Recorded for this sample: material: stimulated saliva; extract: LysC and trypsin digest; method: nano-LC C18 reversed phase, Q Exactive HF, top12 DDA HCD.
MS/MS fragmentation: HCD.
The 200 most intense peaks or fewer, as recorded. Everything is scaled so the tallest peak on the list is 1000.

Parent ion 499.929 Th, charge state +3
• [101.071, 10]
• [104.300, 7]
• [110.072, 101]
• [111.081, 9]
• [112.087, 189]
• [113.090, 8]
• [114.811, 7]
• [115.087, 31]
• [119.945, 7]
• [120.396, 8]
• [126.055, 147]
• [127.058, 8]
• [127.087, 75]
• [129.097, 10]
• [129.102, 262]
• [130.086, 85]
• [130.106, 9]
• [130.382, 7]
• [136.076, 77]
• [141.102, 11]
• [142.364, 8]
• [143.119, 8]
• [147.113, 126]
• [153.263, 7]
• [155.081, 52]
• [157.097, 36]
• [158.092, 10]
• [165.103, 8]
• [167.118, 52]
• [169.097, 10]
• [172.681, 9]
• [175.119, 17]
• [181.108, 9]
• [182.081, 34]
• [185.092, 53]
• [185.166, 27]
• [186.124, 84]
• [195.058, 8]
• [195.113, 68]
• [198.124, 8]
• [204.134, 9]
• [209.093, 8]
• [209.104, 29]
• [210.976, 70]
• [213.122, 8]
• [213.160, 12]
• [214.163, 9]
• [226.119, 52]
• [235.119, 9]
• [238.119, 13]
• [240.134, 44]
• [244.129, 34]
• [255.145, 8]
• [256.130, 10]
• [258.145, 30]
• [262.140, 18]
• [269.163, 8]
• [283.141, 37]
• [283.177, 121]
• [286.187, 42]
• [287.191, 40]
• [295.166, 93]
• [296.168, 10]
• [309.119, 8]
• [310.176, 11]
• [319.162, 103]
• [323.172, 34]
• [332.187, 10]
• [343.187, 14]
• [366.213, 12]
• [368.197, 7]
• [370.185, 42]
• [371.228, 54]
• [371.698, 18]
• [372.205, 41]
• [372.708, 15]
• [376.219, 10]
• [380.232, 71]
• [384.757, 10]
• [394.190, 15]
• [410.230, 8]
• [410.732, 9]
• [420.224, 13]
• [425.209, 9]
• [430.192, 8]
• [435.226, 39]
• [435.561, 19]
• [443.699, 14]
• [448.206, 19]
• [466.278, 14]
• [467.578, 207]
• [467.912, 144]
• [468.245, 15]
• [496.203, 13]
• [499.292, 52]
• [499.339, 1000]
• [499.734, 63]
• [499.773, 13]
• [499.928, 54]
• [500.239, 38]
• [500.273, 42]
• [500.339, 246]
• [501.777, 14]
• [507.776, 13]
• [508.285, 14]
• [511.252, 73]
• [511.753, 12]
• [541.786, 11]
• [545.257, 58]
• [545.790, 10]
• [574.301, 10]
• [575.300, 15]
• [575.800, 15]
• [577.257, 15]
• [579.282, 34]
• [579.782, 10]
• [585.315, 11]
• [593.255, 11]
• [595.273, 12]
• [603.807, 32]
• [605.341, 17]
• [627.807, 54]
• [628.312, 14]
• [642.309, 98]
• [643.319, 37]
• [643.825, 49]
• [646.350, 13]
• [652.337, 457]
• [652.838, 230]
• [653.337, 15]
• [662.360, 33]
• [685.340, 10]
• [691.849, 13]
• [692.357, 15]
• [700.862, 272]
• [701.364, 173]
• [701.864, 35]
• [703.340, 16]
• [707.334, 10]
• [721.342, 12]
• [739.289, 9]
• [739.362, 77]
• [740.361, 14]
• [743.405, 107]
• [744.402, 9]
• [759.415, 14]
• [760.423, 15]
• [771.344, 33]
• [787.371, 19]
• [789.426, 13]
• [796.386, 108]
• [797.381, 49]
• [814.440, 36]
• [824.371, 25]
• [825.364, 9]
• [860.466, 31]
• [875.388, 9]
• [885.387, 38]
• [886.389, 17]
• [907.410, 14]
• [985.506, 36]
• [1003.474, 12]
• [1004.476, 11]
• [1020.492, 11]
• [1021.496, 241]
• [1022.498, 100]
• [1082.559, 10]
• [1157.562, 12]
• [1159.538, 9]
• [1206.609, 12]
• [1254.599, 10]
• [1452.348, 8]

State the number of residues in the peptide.
15 residues.

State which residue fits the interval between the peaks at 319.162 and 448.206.
A gap of 129.044 fits glutamine (Q) with deamidation, residue mass 129.043.

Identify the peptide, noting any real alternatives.
PPPGKPQGPPPQ[+0.9840]GDK
Confidence: 0.99

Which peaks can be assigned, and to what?
Q immonium (101.071); int. PG-CO (127.087); y1-H2O (129.102); y1-NH3 (130.086); y1-H2O iso1 (130.106); y1 (147.113); int. PG (155.081); a2 (167.118); int. GK (186.124); b2 (195.113); int. PQ-CO (198.124); int. PQ (226.119); y2-H2O (244.129); y2 (262.140); int. PQG (283.141); int. PGK (283.177); y3 (319.162); b7-NH3 2+ (343.187); y7 2+ (370.185); b8-NH3 2+ (371.698); int. PPGK (380.232); b9-NH3 2+ (420.224); y4-H2O (430.192); y13 3+ (435.226); y13 3+ iso1 (435.561); y4 (448.206); y14 3+ (467.578); y14 3+ iso1 (467.912); y14 3+ iso2 (468.245); int. PPQ[+0.9840]GD (496.203); parent 3+ (499.928); int. PGKPQ (508.285); y10 2+ (511.252); y10 2+ iso1 (511.753); y5 (545.257); int. PQGPPP (574.301); y11 2+ (575.300); y11 2+ iso1 (575.800); int. PPPQ[+0.9840]GD (593.255); y12 2+ (603.807); int. PPGKPQ (605.341); y6 (642.309); y13-NH3 2+ (643.825); y13 2+ (652.337); y13 2+ iso1 (652.838); y13 2+ iso2 (653.337); y14 2+ (700.862); y14 2+ iso1 (701.364); y14 2+ iso2 (701.864); y7 (739.362); y7 iso1 (740.361); b8 (759.415); y8 (796.386); y9-NH3 (907.410); y10 (1021.496); y10 iso1 (1022.498); y12 (1206.609)